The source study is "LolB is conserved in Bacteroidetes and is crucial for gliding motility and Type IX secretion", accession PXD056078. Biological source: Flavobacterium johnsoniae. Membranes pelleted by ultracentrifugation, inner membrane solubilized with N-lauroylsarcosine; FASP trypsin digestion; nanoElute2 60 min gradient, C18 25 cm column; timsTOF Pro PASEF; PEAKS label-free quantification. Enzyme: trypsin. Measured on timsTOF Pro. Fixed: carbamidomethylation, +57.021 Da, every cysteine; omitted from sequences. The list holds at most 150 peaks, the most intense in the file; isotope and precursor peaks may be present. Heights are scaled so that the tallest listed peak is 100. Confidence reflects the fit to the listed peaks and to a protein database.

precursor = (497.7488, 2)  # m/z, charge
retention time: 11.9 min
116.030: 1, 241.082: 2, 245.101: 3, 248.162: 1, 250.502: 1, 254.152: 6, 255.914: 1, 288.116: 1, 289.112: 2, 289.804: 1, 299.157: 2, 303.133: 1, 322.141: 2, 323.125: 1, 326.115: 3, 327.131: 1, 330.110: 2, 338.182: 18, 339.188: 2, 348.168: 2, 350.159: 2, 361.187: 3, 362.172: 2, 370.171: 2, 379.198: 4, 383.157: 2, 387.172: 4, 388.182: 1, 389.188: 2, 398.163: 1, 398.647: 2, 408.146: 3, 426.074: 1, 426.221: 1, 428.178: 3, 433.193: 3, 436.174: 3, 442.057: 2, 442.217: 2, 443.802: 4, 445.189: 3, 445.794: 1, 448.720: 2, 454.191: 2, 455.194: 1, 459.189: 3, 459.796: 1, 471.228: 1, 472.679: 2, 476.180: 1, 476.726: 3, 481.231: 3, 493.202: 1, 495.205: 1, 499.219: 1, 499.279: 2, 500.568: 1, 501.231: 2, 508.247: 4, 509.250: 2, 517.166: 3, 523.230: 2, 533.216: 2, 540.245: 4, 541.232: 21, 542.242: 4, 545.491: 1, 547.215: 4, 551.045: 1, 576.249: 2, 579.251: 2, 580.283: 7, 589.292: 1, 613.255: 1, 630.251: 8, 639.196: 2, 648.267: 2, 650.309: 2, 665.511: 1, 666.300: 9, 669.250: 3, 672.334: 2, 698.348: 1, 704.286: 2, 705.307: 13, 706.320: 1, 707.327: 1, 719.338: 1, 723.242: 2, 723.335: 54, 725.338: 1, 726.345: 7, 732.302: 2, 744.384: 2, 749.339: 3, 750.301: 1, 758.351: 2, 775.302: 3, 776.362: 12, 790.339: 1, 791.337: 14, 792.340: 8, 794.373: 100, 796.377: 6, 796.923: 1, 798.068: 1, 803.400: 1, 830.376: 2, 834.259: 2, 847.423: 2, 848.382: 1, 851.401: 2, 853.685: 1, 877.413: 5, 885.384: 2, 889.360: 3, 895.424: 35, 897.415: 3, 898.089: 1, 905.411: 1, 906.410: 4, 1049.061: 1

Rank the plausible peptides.
VTAGSAEMTK, 0.99

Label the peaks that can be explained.
y2 = 248.162, y3 = 379.198, y4 = 508.247, y7 = 723.335, y7++ = 362.172, y8 = 794.373, y9 = 895.424, b9 = 848.382, y3-H2O = 361.187, y7-NH3 = 706.320, y8-H2O = 776.362, y9-H2O = 877.413, b3-H2O = 254.152, b9-H2O = 830.376, y4 isotope = 509.250

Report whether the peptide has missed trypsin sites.
None were missed.

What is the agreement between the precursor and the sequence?
The deviation from the calculated m/z of 497.7473 is +3.0 ppm.

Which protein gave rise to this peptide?
Flavodoxin reductase (BKM63_06250, A0A1J7CLM8), residues 308 to 317.